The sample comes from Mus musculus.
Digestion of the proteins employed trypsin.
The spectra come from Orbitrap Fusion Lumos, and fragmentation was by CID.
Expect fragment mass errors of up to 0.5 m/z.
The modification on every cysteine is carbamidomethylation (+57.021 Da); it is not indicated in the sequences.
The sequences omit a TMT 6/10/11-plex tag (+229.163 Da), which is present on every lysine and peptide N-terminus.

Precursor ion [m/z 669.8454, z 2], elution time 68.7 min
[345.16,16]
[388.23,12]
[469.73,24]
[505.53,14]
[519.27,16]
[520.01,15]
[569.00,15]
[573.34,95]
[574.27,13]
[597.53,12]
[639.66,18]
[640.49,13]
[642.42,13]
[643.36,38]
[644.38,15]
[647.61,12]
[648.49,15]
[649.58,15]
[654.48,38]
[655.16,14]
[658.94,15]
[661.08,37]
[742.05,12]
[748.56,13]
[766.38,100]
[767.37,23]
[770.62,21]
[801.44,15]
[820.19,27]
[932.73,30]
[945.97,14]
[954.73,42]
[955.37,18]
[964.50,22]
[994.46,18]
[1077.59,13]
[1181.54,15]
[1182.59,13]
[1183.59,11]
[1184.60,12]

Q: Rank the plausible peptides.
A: DLDGNGYISR
Confidence in the match: 98%
Other contenders: n/a

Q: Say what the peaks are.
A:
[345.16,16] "b1"
[388.23,12] "?"
[469.73,24] "?"
[505.53,14] "?"
[519.27,16] "?"
[520.01,15] "?"
[569.00,15] "?"
[573.34,95] "b3"
[574.27,13] "b3 isotope"
[597.53,12] "?"
[639.66,18] "?"
[640.49,13] "?"
[642.42,13] "?"
[643.36,38] "?"
[644.38,15] "?"
[647.61,12] "?"
[648.49,15] "?"
[649.58,15] "?"
[654.48,38] "?"
[655.16,14] "?"
[658.94,15] "?"
[661.08,37] "prec-H2O²⁺"
[742.05,12] "?"
[748.56,13] "?"
[766.38,100] "y7"
[767.37,23] "y7 isotope"
[770.62,21] "?"
[801.44,15] "b6"
[820.19,27] "?"
[932.73,30] "?"
[945.97,14] "?"
[954.73,42] "?"
[955.37,18] "?"
[964.50,22] "b7"
[994.46,18] "y9"
[1077.59,13] "b8"
[1181.54,15] "?"
[1182.59,13] "?"
[1183.59,11] "?"
[1184.60,12] "?"

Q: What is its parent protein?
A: Neuron-specific calcium-binding protein hippocalcin (Hpca, P84075), residues 109 to 118; number of other genes with the same peptide: 1.

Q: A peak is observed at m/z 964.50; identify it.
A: The peak at m/z 964.50 belongs to b7, i.e. the first 7 residues (DLDGNGY), charge 1+.

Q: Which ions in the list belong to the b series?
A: b1, b3, b6, b7 and b8.

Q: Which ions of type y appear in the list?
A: y7 and y9.